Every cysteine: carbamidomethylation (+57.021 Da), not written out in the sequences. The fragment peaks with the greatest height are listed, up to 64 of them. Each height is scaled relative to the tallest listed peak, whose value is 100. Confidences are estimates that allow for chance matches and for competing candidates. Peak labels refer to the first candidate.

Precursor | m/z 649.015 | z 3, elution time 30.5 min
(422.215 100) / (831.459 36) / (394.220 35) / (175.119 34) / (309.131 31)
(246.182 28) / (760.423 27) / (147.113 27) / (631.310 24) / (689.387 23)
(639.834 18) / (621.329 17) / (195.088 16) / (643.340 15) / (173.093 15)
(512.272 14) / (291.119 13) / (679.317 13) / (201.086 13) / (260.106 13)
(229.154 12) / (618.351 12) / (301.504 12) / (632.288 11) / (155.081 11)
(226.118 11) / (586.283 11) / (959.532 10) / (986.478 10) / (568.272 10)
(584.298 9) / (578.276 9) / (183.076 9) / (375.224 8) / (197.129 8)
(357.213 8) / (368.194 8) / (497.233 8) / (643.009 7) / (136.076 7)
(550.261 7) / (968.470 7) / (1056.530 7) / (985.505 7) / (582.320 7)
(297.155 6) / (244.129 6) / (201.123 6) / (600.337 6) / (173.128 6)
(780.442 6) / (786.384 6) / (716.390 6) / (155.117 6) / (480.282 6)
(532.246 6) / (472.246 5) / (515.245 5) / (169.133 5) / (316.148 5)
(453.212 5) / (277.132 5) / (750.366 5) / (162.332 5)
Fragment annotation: 147.113: y1; 173.093: a2; 183.076: b2-H2O; 201.086: b2; 229.154: y2-NH3; 244.129: a3; 246.182: y2; 357.213: y3-H2O; 375.224: y3; 480.282: y10^2; 497.233: b5-H2O; 515.245: b5; 568.272: b6-H2O; 582.320: y18^3; 584.298: b12-H2O^2; 586.283: b6; 643.009: parent-H2O^3; 643.340: parent-NH3^3; 689.387: y7; 760.423: y8; 831.459: y9; 968.470: b10-H2O; 986.478: b10
Candidate: EAADKAAESLKAAGASVEVK - very strong
PTMs: none | Share of listed intensity explained: 36% | Bond coverage: 10 of 19 | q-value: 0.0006 | Protein: Large ribosomal subunit protein bL12 (rplL, A0ABY6I9Y2) | Species: Streptomyces peucetius

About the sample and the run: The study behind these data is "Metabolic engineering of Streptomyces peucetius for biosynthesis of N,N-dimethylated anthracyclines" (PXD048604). Sample organism: Streptomyces peucetius subsp. caesius. Digestion enzyme: trypsin. The instrument in this experiment was Q Exactive HF; ions were fragmented by HCD.